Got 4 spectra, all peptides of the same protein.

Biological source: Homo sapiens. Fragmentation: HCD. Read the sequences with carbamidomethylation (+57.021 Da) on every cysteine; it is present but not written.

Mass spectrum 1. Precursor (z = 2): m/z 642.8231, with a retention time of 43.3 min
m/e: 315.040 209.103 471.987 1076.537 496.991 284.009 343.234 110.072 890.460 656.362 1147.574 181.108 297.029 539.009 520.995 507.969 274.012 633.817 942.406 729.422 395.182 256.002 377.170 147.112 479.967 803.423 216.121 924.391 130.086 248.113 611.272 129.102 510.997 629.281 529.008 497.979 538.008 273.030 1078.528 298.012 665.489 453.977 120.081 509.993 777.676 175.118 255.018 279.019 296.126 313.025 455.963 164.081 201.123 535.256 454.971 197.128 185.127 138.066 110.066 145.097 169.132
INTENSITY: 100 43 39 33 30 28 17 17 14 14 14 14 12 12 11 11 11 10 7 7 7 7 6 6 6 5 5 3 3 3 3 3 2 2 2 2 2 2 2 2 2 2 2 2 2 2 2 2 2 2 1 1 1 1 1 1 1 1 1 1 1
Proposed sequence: HAWSFPSEPVK
Match confidence: 99%
Peak identities: 209.103 b2 | 1076.537 y9 | 343.234 y3 | 110.072 H immonium | 890.460 y8 | 656.362 y6 | 1147.574 y10 | 181.108 a2 | 633.817 precursor-H2O++ | 942.406 b8 | 395.182 b3 | 377.170 b3-H2O | 147.112 y1 | 803.423 y7 | 924.391 b8-H2O | 130.086 y1-NH3 | 611.272 b5-H2O | 129.102 y1-H2O | 629.281 b5 | 120.081 F immonium | 197.128 int. PV | 169.132 int. PV-CO

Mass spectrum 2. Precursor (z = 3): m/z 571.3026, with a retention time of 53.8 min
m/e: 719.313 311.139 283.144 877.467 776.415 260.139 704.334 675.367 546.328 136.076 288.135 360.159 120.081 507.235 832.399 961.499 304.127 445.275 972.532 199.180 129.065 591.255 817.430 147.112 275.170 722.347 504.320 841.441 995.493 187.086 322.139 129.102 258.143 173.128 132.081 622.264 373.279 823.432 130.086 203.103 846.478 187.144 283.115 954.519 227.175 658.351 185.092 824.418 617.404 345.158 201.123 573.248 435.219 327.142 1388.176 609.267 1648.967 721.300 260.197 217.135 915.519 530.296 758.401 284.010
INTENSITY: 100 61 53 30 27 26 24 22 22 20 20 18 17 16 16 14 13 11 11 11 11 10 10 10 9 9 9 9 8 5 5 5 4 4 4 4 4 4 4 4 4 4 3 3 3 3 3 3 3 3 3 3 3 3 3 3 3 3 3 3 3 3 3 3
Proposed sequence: TWGTYLLTTETGLQK
Match confidence: 99%
Peak identities: 877.467 y8 | 776.415 y7 | 260.139 a2 | 704.334 b6-H2O | 675.367 y6 | 546.328 y5 | 136.076 Y immonium | 288.135 b2 | 304.127 int. GTY-H2O | 445.275 y4 | 972.532 y9-H2O | 591.255 b5-H2O | 817.430 b7-H2O | 147.112 y1 | 275.170 y2 | 722.347 b6 | 322.139 int. GTY | 129.102 y1-H2O | 258.143 y2-NH3 | 130.086 y1-NH3 | 658.351 y6-NH3 | 345.158 b3 | 327.142 b3-H2O | 609.267 b5 | 758.401 y7-H2O
Likely interfering peptide: FYIPDMNSR, 2+, precursor 571.77. Ions: 311.139 b2 | 507.235 y4 | 622.264 y5 | 719.313 y6 | 832.399 y7

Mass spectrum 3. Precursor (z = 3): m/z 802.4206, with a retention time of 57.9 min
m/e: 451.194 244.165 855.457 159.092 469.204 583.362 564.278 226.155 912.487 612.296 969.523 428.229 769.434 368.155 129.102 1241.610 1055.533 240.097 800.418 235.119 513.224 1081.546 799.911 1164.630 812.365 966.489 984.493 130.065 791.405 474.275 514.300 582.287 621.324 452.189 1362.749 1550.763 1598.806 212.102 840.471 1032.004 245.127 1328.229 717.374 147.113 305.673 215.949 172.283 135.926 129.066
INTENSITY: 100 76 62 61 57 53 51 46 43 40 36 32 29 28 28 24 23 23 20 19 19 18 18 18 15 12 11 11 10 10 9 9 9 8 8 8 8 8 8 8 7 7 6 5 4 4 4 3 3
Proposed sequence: [-17.0265]-QQQTLPKPFIWAEPHFMVPK
Match confidence: 99%
Peak identities: 451.194 b4-H2O | 244.165 y2 | 855.457 y7 | 159.092 W immonium | 469.204 b4 | 583.362 int. PKPFI | 564.278 b5-H2O | 226.155 y2-H2O | 912.487 y15++ | 612.296 int. PHFMV | 428.229 y7++ | 769.434 int. PKPFIW | 368.155 b3 | 129.102 y1-H2O | 1241.610 y10 | 1055.533 y9 | 240.097 b2 | 800.418 y13++ isotope | 235.119 int. PH | 513.224 int. PHFM | 1081.546 b18++ | 799.911 y13++ | 1164.630 b10 | 966.489 b16++ | 984.493 y8 | 791.405 y13-NH3++ | 474.275 y4 | 582.287 b5 | 1598.806 y13 | 212.102 a2 | 1032.004 b17++ | 245.127 int. PF | 147.113 y1

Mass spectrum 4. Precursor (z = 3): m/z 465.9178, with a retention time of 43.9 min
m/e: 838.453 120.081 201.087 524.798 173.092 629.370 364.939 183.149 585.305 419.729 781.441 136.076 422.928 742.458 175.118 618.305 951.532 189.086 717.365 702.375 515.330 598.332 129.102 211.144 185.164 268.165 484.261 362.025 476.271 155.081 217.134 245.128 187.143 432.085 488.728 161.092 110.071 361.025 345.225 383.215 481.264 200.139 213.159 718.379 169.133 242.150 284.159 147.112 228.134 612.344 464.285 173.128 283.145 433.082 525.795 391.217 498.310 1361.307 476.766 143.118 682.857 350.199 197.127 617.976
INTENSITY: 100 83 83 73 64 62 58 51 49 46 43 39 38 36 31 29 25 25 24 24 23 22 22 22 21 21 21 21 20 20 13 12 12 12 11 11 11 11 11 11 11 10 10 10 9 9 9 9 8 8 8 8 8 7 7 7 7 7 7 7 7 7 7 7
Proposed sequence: AEFPLGPVTTAHR
Match confidence: 99%
Peak identities: 838.453 y8 | 120.081 F immonium | 201.087 b2 | 524.798 y10++ | 173.092 a2 | 183.149 int. PL-CO | 585.305 y5 | 419.729 y8++ | 781.441 y7 | 175.118 y1 | 951.532 y9 | 598.332 y11++ | 211.144 int. PL | 268.165 int. PLG | 484.261 y4 | 476.271 y9++ | 155.081 int. GP | 217.134 int. FP-CO | 245.128 int. FP | 110.071 H immonium | 383.215 y3 | 169.133 int. PV-CO | 464.285 int. PLGPV | 391.217 y7++ | 350.199 y10+++ | 197.127 int. PV

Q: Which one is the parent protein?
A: Natural cytotoxicity triggering receptor 1 (NCR1, O76036).

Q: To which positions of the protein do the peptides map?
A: QQQTLPKPFIWAEPHFMVPK (22-41), AEFPLGPVTTAHR (173-185), HAWSFPSEPVK (197-207), TWGTYLLTTETGLQK (230-244).

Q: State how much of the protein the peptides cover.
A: A total of 59 of 304 residues (19%).